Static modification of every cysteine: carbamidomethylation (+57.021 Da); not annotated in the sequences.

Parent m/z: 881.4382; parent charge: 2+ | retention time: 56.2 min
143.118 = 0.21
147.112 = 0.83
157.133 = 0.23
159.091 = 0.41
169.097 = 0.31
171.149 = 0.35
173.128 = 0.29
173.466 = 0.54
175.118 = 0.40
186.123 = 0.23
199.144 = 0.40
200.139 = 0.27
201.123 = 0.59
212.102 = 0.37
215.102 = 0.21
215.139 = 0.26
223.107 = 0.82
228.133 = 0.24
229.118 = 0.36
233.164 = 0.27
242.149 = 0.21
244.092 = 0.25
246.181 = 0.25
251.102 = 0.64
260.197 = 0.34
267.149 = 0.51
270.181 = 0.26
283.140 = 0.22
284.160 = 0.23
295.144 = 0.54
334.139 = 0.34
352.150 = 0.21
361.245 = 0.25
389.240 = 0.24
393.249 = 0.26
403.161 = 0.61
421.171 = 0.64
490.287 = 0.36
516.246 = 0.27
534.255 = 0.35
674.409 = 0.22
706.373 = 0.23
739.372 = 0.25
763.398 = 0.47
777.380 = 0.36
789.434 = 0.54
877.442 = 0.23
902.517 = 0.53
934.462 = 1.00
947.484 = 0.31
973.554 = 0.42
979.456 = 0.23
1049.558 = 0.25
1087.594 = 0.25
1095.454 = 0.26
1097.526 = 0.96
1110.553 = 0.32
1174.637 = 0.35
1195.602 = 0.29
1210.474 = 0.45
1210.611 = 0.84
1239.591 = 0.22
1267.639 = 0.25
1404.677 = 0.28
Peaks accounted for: 147.112 y1, 260.197 y2, 389.240 y3, 706.373 y6, 763.398 y7, 877.442 y8, 934.462 y9, 1097.526 y10, 1210.611 y11, 251.102 b2, 352.150 b3, 334.139 b3-H2O, 421.171 b4-H2O, 534.255 b5-H2O, 223.107 a2, 212.102 int GPG
Matches:
- SYTSILYGNGPGYELK - secure, 99%
Mods: none; Formula: C81H120N18O26; Precursor error: -0.2 ppm; Neutral mass: 1760.862 Da

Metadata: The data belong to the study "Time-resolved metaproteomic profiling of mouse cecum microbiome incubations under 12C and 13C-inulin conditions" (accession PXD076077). Protein digestion was performed with trypsin. MS instrument: Orbitrap Fusion | fragmentation: HCD.